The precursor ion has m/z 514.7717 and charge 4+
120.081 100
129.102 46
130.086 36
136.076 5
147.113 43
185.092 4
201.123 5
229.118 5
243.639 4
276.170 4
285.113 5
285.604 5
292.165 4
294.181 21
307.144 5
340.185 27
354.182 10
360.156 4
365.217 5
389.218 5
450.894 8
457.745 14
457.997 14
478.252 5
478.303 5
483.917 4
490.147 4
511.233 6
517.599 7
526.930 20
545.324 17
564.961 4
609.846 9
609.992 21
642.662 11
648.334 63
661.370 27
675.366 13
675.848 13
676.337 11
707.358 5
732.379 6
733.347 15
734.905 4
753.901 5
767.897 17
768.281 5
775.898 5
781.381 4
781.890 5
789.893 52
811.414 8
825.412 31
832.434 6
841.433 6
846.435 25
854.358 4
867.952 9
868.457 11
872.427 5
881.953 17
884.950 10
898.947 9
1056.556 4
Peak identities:
ion	m/z
y1 +K	147.113
y2 +F	294.181
y3 +A	365.217
y4 +L	478.303
y9^2	545.324
y10^2 +E	609.846
y11^2 +M	675.366
y15^3	609.992
y15^4	457.745
y16^3 +D	648.334
b2 +ID	229.118
b6	707.358
b6^2	354.182
b11^3	450.894
b12^3 +V	483.917
b13^2 +E	789.893
b13^3	526.930
b14^2 +L	846.435
b15^2 +A	881.953
y1-H2O	129.102
y1-NH3	130.086
y2-H2O	276.170
b13-NH3^2	781.381
a2	201.123
internal HMEL	511.233
immonium F	120.081
y15^4+i	457.997
Interpretation: IDNRAHMELRNVELAFK, 0.90
Mods: none | Molecular formula: C89H146N28O26S | Precursor error: -5.2 ppm | Explained intensity: 65% | Backbone bonds with an ion: 11 of 16 | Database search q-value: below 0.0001

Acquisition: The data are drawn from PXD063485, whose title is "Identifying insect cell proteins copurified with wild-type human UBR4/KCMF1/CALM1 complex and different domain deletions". Organism: Trichoplusia ni. The sample: strain: High Five cells; material: purified recombinant human UBR4/KCMF1/CALM1 complex with copurified insect proteins; extract: HisTrap affinity and size-exclusion purification. Protease used: trypsin. Run on Orbitrap Exploris 480, fragmented with HCD.